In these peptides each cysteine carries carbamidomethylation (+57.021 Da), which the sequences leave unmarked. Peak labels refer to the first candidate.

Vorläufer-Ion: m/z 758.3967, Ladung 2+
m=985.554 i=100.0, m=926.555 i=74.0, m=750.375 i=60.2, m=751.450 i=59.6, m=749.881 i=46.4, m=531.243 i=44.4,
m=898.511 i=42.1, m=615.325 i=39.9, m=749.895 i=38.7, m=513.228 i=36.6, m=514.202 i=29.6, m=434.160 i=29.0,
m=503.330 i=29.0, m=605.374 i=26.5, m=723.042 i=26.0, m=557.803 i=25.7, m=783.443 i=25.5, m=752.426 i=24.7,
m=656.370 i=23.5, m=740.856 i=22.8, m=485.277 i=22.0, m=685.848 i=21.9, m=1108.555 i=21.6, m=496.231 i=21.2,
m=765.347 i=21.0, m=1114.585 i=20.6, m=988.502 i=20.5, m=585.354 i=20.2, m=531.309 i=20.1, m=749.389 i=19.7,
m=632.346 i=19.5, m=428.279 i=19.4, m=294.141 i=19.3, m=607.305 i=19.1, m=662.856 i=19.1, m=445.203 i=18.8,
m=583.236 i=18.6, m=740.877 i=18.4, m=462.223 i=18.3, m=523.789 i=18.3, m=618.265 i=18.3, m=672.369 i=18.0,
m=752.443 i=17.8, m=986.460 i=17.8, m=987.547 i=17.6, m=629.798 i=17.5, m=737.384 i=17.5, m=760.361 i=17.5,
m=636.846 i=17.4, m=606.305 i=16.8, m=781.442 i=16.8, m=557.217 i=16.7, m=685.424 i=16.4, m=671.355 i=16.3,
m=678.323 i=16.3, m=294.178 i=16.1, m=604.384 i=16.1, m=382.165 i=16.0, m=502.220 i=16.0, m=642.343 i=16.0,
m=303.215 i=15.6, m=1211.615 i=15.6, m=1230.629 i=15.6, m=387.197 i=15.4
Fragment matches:
303.22	y2
503.33	y4
513.23	b5-18
531.24	b5
557.80	y9^2
604.38	y5
606.31	y10-17^2
618.27	b6
662.86	y11-17^2
671.36	y11^2
749.39	precursor-18^2
749.88	precursor-17^2
751.45	y6
765.35	b7
898.51	y7
985.55	y8
1114.59	y9
1211.62	y10-17
Likeliest peptide: SSLNESFFTSLRK - confident
Modifications: none
Elemental formula: C67H106N18O22
Calculated mass: 1514.7729 Da
Precursor error: +3.9 ppm
Bonds covered: 8 of 12
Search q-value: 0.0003
Observed mass: 1514.779 Da
Order taken from the database: L3-N4, S10-L11, R12-K13

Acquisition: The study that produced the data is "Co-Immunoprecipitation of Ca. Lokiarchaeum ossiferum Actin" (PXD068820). The specimen is from Candidatus Lokiarchaeum ossiferum. Sample conditions: material: formaldehyde-crosslinked cell lysate; treatment: anti-Lokiactin antibody pull-down; extract: immunoprecipitation, on-bead digest. Digestion: trypsin. Instrument = timsTOF HT.